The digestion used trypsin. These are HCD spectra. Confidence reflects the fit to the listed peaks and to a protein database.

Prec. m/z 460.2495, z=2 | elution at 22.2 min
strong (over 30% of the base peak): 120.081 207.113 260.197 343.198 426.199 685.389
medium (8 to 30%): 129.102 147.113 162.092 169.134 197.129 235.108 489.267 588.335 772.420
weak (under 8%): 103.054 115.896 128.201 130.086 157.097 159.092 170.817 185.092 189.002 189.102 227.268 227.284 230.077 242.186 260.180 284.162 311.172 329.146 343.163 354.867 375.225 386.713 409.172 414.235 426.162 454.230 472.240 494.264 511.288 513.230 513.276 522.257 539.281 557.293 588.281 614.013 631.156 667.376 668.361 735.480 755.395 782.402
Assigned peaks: 120.081 [immonium F]; 207.113 [a2]; 685.389 [y6]; 426.199 [PVND internal]; 343.198 [y6(2+)]; 260.197 [y2]; 489.267 [y4]; 588.335 [y5]; 169.134 [PV-CO internal]; 235.108 [b2]; 147.113 [y1]; 197.129 [PV internal]; 129.102 [y1-H2O]; 772.420 [y7]; 311.172 [PVN internal]; 539.281 [PVNDL internal]; 230.077 [ND internal]; 329.146 [VND internal]; 375.225 [y3]; 130.086 [y1-NH3]; 343.163 [NDL internal]; 472.240 [y4-NH3]; 242.186 [y2-H2O]; 185.092 [SP internal]; 668.361 [y6-NH3]; 386.713 [y7(2+)]; 157.097 [SP-CO internal]; 667.376 [y6-H2O]; 755.395 [y7-NH3]; 284.162 [SPV internal]
Candidate: FSPVNDLK (very high)
Mods: none; Elemental formula: C42H66N10O13; Calculated mass: 918.4811 Da; Mass error: +3.7 ppm; Intensity explained: 86%; Bonds covered: 7 of 7; Precursor neutral mass: 918.484 Da; Cleavage: one end was not made by the enzyme